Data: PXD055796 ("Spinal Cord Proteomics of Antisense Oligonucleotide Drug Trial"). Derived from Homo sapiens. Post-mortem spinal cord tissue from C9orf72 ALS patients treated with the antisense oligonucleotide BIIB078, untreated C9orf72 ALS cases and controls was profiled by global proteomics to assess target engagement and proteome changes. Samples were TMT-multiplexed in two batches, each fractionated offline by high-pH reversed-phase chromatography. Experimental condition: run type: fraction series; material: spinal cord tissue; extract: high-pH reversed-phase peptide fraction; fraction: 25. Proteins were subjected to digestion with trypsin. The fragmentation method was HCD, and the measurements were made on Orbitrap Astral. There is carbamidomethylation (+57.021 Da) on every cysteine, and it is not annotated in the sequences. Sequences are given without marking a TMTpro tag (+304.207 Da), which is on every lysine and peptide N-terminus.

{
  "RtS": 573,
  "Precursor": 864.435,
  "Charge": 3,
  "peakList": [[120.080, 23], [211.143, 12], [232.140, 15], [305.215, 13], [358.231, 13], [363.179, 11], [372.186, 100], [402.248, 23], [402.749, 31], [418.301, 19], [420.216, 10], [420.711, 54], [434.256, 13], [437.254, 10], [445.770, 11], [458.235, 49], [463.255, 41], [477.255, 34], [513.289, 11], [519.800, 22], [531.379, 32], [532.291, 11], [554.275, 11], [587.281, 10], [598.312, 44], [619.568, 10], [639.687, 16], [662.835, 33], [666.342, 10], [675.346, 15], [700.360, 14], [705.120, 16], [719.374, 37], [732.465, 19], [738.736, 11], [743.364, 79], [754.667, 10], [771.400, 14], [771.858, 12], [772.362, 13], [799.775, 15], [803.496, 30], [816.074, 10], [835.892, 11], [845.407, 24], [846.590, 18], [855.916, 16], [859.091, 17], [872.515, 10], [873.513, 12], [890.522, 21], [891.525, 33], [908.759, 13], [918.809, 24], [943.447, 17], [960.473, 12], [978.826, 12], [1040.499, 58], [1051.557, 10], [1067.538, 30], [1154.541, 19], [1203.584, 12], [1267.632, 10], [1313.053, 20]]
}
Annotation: internal-PL at 211.143, y2 at 232.140, cleaved tag at 305.215, b4-H2O++ at 363.179, b4++ at 372.186, b5++ at 420.711, b1 at 434.256, y4 at 458.235, b6++ at 477.255, y5 at 587.281, b8++ at 598.312, b9++ at 662.835, y6 at 700.360, b10++ at 719.374, b4 at 743.364, y7 at 771.400, y9 at 943.447, y10 at 1040.499, b17++ at 1067.538, y11 at 1154.541, y12 at 1267.632
Peptide call: EHGDPLIEELNPGDALEPEGR
Est. probability: 0.99
Close rivals: none found
Mods: only the fixed ones | Formula: C105[13C]7H176N28[15N]2O40 | Share of listed intensity explained: 48% | Organism: Homo sapiens | Measured neutral mass: 2590.283 Da